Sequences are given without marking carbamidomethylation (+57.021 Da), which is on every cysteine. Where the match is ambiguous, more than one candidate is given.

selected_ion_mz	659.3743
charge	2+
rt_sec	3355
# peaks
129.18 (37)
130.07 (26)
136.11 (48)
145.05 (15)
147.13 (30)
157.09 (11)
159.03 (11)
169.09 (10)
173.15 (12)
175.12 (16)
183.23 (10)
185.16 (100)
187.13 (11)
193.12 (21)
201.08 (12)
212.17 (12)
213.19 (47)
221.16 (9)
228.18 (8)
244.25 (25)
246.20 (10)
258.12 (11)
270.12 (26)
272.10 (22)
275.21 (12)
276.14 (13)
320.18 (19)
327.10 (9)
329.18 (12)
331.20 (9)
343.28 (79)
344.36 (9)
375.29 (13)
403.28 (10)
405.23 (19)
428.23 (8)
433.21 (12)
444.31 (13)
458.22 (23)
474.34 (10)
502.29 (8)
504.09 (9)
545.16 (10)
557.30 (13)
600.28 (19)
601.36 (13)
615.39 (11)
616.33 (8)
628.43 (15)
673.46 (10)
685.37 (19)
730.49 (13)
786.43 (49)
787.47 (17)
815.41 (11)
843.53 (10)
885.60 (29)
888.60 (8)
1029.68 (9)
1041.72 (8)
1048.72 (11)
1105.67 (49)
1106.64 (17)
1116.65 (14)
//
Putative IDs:
1. LVGYVTGAVDPVK: 0.99
Elemental formula: C61H100N14O18
Calculated monoisotopic mass: 1316.7340 Da
Precursor mass error: +0.0 ppm
Precursor neutral mass: 1316.734 Da
Fragment ions:
m/z 147.13: y1+
m/z 246.20: y2+
m/z 343.28: y3+
m/z 458.22: y4+
m/z 557.30: y5+
m/z 628.43: y6+
m/z 685.37: y7+
m/z 786.43: y8+
m/z 885.60: y9+
m/z 1048.72: y10+
m/z 1105.67: y11+
m/z 213.19: b2+
m/z 270.12: b3+
m/z 433.21: b4+
m/z 129.18: y1-H2O+
m/z 228.18: y2-H2O+
m/z 615.39: b6-H2O+
m/z 185.16: a2+
m/z 405.23: a4+
m/z 136.11: imm(Y)
m/z 787.47: y8+ M+1
m/z 1106.64: y11+ M+1

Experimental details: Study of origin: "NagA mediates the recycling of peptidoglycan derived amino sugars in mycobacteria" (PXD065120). This sample is of Mycolicibacterium smegmatis origin. Conditions of this sample: material: whole cells; medium: Middlebrook 7H9; time: mid-exponential phase (OD600 0.8); genotype: wild type. The protease used was trypsin. Tandem mass spectra were obtained on Orbitrap Fusion. Expect fragment mass errors of up to 0.5 m/z.